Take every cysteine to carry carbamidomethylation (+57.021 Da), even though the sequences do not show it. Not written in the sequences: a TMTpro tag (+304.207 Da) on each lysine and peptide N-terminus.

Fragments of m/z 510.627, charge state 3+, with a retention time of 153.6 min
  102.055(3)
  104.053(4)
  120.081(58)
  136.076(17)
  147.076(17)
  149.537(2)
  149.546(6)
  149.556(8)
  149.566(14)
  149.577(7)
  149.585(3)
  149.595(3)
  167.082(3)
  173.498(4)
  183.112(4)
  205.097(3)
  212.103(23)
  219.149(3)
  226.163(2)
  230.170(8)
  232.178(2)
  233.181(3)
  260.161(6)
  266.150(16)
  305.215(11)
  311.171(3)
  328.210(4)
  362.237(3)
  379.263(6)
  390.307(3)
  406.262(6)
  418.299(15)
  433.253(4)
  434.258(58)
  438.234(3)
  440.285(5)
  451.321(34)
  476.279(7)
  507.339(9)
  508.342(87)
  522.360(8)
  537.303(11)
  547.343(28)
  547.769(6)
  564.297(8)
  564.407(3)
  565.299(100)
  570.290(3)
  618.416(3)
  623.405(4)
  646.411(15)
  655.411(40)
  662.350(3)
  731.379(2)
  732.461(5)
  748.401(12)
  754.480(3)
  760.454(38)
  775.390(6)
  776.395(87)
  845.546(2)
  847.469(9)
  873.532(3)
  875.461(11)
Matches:
- EMPNVFGK	99%
Mods: only the fixed ones
Molecular formula: C57[13C]14H114N12[15N]4O18S
Calculated monoisotopic mass: 1528.8569 Da
Cleavages seen: 7 of 7
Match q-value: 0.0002
Protein's organism: Mus musculus
Precursor neutral mass: 1528.859 Da
Stretches of unproven order: none
Peak annotations: imm(E) 102.055 | imm(M) 104.053 | imm(F) 120.081 | internal FG 205.097 | internal PN 212.103 | y1 2+ 226.163 | tag ion 305.215 | internal PNV 311.171 | y3 2+ 328.210 | a1 406.262 | b1 434.258 | y1 451.321 | y2 508.342 | a2 537.303 | b2 565.299 | y3 655.411 | b3 662.350 | a4 748.401 | y4 754.480 | b4 776.395 | a5 847.469 | b5 875.461

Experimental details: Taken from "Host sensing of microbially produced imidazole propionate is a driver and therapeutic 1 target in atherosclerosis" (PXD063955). Sample source (organism): Mus musculus. Digestion was done with trypsin. For these measurements the instrument was Orbitrap Fusion and fragmentation was done by HCD.